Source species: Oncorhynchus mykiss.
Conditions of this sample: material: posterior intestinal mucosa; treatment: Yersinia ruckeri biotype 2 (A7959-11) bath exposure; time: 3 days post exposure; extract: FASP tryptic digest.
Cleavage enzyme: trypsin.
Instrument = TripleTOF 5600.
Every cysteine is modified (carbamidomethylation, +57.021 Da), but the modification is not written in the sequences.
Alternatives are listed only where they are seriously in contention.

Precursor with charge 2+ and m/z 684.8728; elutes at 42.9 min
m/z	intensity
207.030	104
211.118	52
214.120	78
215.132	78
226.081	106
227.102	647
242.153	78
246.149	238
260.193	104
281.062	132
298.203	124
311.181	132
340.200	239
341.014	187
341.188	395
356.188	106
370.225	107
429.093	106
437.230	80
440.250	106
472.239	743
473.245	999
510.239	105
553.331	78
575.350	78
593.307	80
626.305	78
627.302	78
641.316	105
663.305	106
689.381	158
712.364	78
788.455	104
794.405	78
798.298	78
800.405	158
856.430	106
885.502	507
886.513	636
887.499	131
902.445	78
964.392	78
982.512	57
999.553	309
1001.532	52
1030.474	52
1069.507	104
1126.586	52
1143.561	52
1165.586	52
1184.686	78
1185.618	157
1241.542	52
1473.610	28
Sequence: ALGQNPVNSEVLK
Confidence in the match: confident, 99%
Share of listed intensity explained: 17%
Bond coverage: 7 of 12
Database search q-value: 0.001
Precursor neutral mass: 1367.731 Da
Residues whose order the peaks leave open: A1-G3, S9-V11, L12-K13
Peak annotations: y2 (260.193), y5 (575.350), y6 (689.381), y7 (788.455), y8 (885.502), y9 (999.553), b3 (242.153), b8 (794.405), y9-NH3 (982.512)